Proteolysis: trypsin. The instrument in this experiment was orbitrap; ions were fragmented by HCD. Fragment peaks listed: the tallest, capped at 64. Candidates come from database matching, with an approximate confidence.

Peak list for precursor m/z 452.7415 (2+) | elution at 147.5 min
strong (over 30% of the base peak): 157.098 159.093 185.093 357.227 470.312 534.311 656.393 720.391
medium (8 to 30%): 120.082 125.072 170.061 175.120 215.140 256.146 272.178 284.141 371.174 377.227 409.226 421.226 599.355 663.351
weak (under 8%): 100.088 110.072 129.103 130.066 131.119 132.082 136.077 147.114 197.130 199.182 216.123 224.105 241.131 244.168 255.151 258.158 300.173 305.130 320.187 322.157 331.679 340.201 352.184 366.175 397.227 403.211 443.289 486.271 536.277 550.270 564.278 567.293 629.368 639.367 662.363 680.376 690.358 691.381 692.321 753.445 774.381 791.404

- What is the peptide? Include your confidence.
  SPWLVM[+15.9949]R
Confidence: 0.99

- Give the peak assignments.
  a2: 157.098
imm W: 159.093
y1: 175.120
b2: 185.093
y2-CH4SO: 258.158
y2-NH3: 305.130
y2: 322.157
y5-NH3²⁺: 352.184
y3-CH4SO: 357.227
b3: 371.174
y6-CH4SO²⁺: 377.227
int PWL: 397.227
y6²⁺: 409.226
y3: 421.226
y4-CH4SO: 470.312
y4: 534.311
y5-CH4SO: 656.393
y5: 720.391
y6-CH4SO: 753.445